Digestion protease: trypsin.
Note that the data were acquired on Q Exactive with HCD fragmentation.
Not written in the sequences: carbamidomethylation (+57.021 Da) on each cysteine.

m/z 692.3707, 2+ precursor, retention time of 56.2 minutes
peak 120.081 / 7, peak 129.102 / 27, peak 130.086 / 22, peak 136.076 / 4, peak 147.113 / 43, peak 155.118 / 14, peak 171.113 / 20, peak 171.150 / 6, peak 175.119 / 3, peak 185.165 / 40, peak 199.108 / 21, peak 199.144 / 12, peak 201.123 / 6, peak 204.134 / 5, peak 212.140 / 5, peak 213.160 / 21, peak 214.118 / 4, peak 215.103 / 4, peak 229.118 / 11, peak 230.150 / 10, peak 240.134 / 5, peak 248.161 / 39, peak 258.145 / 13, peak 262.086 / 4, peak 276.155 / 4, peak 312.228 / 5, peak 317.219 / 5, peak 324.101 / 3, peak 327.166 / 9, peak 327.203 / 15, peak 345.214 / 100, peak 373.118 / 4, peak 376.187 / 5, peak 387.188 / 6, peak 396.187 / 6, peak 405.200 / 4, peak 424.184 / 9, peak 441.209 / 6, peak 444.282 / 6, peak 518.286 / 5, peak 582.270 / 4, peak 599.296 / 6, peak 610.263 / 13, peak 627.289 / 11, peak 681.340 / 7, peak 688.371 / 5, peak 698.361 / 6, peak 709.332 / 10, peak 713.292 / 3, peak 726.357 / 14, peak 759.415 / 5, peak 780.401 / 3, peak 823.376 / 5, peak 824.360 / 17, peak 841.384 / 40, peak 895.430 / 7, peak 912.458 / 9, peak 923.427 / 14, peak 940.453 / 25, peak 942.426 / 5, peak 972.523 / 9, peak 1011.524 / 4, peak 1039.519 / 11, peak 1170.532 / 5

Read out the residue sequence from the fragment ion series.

In neutral form, the 2+ precursor at m/z 692.3707 has a mass of 1382.727 Da.

Reading the y ions from the C-terminus, with water plus a proton (19.018) as the start:
y1 147.113: +128.095 = K
y2 248.161: +101.048 = T
y3 345.214: +97.053 = P
y4 444.282: +99.068 = V
Subtracting the last y ion from MH+: 939.45 = an unresolved gap

From the N-terminus, the b series, with one proton (1.007) as its origin:
b1 155.118: +154.111 = K with the terminal +26.02
b2 212.140: +57.022 = G
b3 327.166: +115.026 = D
b4 441.209: +114.043 = N
b5 627.289: +186.080 = W
b6 726.357: +99.068 = V
b7 841.384: +115.027 = D
b8 940.453: +99.069 = V
b9 1039.519: +99.066 = V
Going from the last b ion to the whole peptide (MH+ minus water): 326.20 = an unresolved gap

Peptide match [+26.0157]-KGDNWVDVVPTK; calc. mass 1382.719 Da.

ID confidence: 85%
Marked peaks: y3 = 345.214, y1 = 147.113, b7 = 841.384, y2 = 248.161, y1-H2O = 129.102, b8 = 940.453, y1-NH3 = 130.086, internal-PT = 199.108, internal-PT-CO = 171.113, b7-NH3 = 824.360, y3-H2O = 327.203, b1 = 155.118, b6 = 726.357, b8-NH3 = 923.427, b5-NH3 = 610.263, internal-VV = 199.144, b5 = 627.289, b9 = 1039.519, b6-NH3 = 709.332, y2-H2O = 230.150, b3 = 327.166, b4-NH3 = 424.184, a8 = 912.458, a5 = 599.296, y4 = 444.282, a6 = 698.361, b4 = 441.209, internal-VV-CO = 171.150, b7-H2O = 823.376, b2 = 212.140, internal-VD = 215.103, a9 = 1011.524